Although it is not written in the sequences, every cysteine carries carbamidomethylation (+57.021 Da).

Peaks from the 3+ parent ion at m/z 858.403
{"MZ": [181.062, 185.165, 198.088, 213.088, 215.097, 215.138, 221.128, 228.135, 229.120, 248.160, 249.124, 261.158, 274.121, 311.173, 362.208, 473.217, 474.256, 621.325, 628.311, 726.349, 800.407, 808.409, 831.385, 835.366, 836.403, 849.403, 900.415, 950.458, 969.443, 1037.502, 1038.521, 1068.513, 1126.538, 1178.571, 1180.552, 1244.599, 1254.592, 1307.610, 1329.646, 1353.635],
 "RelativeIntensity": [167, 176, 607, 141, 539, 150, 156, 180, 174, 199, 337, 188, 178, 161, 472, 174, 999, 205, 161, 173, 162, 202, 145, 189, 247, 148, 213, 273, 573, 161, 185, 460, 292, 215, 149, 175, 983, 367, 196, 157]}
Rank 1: NHCLYFLSSPNINLSSSGYASNK
Confidence in the match: possible, 60%
Next best: none found
Fragment annotation:
261.158: y2
726.349: y7
835.366: b6
900.415: y9

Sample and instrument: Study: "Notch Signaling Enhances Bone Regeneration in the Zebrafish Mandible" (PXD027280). The sample was prepared from Danio rerio. The sample: material: regenerating mandible tissue. Protein cleavage by trypsin. Acquisition instrument: Q Exactive HF. Fragment m/z values are singly charged equivalents where a charge could be assigned, and as recorded otherwise.